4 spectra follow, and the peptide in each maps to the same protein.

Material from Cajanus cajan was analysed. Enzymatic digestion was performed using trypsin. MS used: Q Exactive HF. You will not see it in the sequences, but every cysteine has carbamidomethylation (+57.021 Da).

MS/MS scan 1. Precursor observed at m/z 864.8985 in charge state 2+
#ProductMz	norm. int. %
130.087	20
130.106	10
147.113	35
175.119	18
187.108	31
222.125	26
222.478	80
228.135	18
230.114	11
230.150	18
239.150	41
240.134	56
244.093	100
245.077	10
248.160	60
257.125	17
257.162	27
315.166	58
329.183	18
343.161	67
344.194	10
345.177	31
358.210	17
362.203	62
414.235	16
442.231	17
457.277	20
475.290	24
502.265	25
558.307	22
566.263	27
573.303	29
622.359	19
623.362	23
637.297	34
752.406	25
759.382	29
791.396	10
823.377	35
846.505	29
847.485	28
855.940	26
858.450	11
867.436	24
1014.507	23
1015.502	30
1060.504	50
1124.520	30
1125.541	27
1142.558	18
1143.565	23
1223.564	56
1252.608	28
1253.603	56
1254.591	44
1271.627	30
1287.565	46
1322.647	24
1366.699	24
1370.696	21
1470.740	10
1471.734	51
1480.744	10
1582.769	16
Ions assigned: 147.113 (y1 +K), 566.263 (y5), 637.297 (y6 +A), 823.377 (y7 +W), 1287.565 (y11), 244.093 (b3 +GAD), 343.161 (b4 +V), 442.231 (b5 +V), 130.087 (y1-17), 315.166 (y3-17), 502.265 (y5-64), 573.303 (y6-64), 759.382 (y7-64), 858.450 (y8-64), 1060.504 (y10-64), 1223.564 (y11-64), 414.235 (a5)
Peptide candidates:
  GADVVYSDVWASM[Oxidation]GQK	0.99
Probably mixed in: KQTVQQFDEFLNTK (2+), giving 248.160 (y2), 257.162 (b2), 358.210 (b3), 362.203 (y3), 457.277 (b4), 475.290 (y4), 622.359 (y5)

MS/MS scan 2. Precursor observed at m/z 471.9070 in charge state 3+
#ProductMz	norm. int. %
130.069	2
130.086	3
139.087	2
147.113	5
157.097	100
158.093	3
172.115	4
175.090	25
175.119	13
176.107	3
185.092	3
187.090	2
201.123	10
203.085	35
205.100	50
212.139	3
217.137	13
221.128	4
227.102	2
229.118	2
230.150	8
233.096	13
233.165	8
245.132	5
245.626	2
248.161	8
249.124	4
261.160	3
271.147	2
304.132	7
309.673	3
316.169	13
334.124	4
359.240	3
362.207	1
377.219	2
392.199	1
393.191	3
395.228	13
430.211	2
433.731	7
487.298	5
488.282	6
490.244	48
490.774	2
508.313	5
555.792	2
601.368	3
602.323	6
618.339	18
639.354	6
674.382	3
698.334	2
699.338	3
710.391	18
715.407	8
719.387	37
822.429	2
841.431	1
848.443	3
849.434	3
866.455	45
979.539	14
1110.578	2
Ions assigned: 175.119 (y1 +R), 393.191 (y3 +SM), 490.244 (y4 +P), 245.626 (y4(2+)), 618.339 (y5 +K), 309.673 (y5(2+)), 719.387 (y6 +T), 866.455 (y7 +F), 433.731 (y7(2+)), 979.539 (y8 +I), 1110.578 (y9 +M), 555.792 (y9(2+)), 233.096 (b2 +TM), 304.132 (b3 +A), 158.093 (y1-17), 848.443 (y7-18), 849.434 (y7-17), 205.100 (a2), 157.097 (int. PS-28), 175.090 (int. MA-28), 185.092 (int. PS), 203.085 (int. MA), 212.139 (int. TK-18), 217.137 (int. MI-28), 221.128 (int. FT-28), 230.150 (int. TK), 233.165 (int. IF-28), 245.132 (int. MI), 249.124 (int. FT), 261.160 (int. IF), 316.169 (int. AMI), 334.124 (int. MAM), 362.207 (int. IFT), 377.219 (int. FTK), 392.199 (int. MIF)
Peptide candidates:
  TMAMIFTKPSMR	0.99
Probably mixed in: KVEDPELLEAIR (3+), giving 359.240 (y3), 488.282 (y4), 601.368 (y5), 698.334 (b6)

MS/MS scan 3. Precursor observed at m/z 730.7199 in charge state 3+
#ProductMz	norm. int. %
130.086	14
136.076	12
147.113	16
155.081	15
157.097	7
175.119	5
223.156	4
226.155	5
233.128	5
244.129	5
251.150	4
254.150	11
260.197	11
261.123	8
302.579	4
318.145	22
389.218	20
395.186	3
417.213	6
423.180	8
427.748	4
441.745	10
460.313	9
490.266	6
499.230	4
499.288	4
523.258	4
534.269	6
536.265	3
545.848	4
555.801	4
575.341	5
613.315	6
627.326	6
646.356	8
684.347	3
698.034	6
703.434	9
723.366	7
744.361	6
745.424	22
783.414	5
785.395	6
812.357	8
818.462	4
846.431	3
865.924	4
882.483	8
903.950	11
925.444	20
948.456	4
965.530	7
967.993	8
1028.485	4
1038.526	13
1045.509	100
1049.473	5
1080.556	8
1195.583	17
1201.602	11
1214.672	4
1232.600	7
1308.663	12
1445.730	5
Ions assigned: 147.113 (y1 +K), 260.197 (y2 +L), 460.313 (y4 +SL), 575.341 (y5 +D), 703.434 (y6 +K), 818.462 (y7 +D), 965.530 (y8 +F), 1080.556 (y9 +D), 1195.583 (y10 +D), 1308.663 (y11 +L), 1445.730 (y12 +H), 723.366 (y12(2+)), 846.431 (y14(2+) +FV), 903.950 (y15(2+) +D), 967.993 (y16(2+) +K), 157.097 (b2 +VG), 499.288 (b5 +VKD), 646.356 (b6 +F), 745.424 (b7 +V), 882.483 (b8 +H), 441.745 (b8(2+)), 555.801 (b10(2+) +LD), 613.315 (b11(2+) +D), 744.361 (b13(2+) +FD), 865.924 (b15(2+) +KD), 130.086 (y1-17), 490.266 (int. VKDF), 499.230 (int. DFVH)
Peptide candidates:
  VGVKDFVHLDDFDKDSLLK	0.99
Probably mixed in: YPGVPYTFFSQR (2+), giving 175.119 (y1), 261.123 (b2), 318.145 (b3), 417.213 (b4), 684.347 (y5), 785.395 (y6), 925.444 (b8), 948.456 (y7), 1045.509 (y8), 1201.602 (y10)

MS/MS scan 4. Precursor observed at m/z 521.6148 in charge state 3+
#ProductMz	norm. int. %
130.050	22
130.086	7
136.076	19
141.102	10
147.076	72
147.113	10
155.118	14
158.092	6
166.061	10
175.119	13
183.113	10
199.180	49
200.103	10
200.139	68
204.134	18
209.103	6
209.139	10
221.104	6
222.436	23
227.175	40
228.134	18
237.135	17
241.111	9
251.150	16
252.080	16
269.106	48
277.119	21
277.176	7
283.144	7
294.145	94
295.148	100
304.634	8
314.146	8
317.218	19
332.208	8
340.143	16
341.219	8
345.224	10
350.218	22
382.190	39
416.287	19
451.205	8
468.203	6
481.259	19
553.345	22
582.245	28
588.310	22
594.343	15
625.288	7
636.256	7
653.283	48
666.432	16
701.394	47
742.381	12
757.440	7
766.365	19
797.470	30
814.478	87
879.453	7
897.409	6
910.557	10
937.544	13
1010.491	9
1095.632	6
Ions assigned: 147.113 (y1 +K), 204.134 (y2 +G), 317.218 (y3 +L), 416.287 (y4 +V), 553.345 (y5 +H), 277.176 (y5(2+)), 666.432 (y6 +L), 797.470 (y7 +M), 910.557 (y8 +I), 1095.632 (y10 +NA), 269.106 (b2 +MH), 340.143 (b3 +A), 468.203 (b4 +Q), 582.245 (b5 +N), 653.283 (b6 +A), 766.365 (b7 +I), 897.409 (b8 +M), 1010.491 (b9 +L), 130.086 (y1-17), 636.256 (b6-17), 241.111 (a2), 625.288 (a6), 314.146 (int. AQN), 350.218 (int. LHV), 382.190 (int. MLH), 451.205 (int. HAQN), 481.259 (int. MLHV)
Peptide candidates:
  MHAQNAIMLHVLGK	0.99
Probably mixed in: NILLNEGIR (2+), giving 175.119 (y1), 228.134 (b2), 341.219 (b3), 345.224 (y3), 588.310 (y5), 701.394 (y6), 814.478 (y7)

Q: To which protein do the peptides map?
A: ornithine carbamoyltransferase (KK1_019205, A0A151TC45).

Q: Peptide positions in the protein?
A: VGVKDFVHLDDFDKDSLLK (53-71), TMAMIFTKPSMR (97-108), GADVVYSDVWASMGQK (269-284), MHAQNAIMLHVLGK (345-358).

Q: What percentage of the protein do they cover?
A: 61 of its 358 residues (17%).